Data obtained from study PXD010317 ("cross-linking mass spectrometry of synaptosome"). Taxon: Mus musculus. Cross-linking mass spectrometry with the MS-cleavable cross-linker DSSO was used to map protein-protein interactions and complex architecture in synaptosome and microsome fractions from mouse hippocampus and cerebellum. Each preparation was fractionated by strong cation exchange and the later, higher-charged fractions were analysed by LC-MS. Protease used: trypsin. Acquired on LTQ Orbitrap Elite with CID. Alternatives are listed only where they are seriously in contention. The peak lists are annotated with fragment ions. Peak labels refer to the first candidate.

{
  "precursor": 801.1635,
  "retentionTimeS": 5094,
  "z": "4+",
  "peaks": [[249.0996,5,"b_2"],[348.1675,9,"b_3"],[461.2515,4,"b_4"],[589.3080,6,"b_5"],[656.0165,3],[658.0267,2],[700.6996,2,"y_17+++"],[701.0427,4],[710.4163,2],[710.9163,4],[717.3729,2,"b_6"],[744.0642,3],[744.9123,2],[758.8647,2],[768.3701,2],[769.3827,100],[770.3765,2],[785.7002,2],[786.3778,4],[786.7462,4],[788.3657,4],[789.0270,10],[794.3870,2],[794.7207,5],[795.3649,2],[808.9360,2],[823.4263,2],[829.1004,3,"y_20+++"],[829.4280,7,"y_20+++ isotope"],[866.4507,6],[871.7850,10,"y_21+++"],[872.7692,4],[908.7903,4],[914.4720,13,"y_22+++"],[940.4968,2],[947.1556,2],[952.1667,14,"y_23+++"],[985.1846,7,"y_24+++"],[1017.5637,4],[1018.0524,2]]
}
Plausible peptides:
1. (-17.03)-QHVLQQQQEERQAQFALQREQLAQQR | about even, 60%
2. something else | about even, 40%
Neutral mass: 3200.625 Da